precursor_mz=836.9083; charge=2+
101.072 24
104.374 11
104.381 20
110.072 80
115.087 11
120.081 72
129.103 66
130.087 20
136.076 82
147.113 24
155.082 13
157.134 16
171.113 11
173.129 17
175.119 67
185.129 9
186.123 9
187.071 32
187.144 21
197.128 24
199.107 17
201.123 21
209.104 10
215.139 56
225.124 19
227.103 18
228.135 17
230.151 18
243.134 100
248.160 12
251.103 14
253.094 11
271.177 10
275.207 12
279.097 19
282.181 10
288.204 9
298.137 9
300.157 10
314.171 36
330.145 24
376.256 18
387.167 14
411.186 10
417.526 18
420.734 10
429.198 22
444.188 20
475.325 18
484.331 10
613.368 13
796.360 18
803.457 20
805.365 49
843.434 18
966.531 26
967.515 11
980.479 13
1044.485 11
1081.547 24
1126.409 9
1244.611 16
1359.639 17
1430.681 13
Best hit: [Formyl]-TIADYDYNVDVTKK, good, 85%
Elemental formula: C74H113N17O27
Monoisotopic mass: 1671.7992 Da
Precursor error: +1.7 ppm
Organism: Bordetella bronchiseptica
Order not shown by the fragments: T1-I2, N8-D10
Marked peaks: 147.113 y1, 275.207 y2, 376.256 y3, 475.325 y4, 803.457 y7, 966.531 y8, 1081.547 y9, 1244.611 y10, 1359.639 y11, 1430.681 y12, 243.134 b2, 314.171 b3, 429.198 b4, 129.103 y1-H2O, 130.087 y1-NH3, 225.124 b2-H2O, 411.186 b4-H2O, 215.139 a2, 300.157 internal-IAD, 136.076 imm. Y

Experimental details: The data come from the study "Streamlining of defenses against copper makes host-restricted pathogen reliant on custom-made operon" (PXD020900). The biological source of the sample is Bordetella bronchiseptica. The peptides result from digestion with trypsin. Measurements were performed with Q Exactive as the instrument.